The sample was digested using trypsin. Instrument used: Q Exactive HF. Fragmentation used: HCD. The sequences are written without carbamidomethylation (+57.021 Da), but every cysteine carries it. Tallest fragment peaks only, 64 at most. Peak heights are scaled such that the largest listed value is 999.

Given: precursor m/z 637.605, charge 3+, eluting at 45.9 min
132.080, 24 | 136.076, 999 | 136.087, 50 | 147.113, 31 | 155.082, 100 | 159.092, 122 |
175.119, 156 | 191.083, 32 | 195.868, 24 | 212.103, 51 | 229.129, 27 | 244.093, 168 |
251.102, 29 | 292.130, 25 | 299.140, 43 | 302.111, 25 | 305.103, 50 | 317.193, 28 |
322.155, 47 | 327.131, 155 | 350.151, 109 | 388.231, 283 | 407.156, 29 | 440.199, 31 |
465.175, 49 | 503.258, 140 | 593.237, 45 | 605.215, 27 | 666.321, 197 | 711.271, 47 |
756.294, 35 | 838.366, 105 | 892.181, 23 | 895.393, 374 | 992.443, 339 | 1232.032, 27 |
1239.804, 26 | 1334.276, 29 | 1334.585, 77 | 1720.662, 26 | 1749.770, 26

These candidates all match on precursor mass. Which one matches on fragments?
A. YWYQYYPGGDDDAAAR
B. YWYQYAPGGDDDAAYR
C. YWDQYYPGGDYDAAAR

C.

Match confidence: near certain
Fragment assignments: imm. Y (136.08), y9 (895.39), y10 (992.44), y4 (388.23), y6 (666.32), internal DQ (244.09), y1 (175.12), internal PGGD (327.13), y5 (503.26), imm. W (159.09), b2 (350.15), y8 (838.37), internal PG (155.08), internal PGG (212.10), b3 (465.18), a2 (322.16), b4 (593.24), b5 (756.29), internal DQY (407.16), y3 (317.19), y2-NH3 (229.13), internal QY (292.13), internal WD (302.11)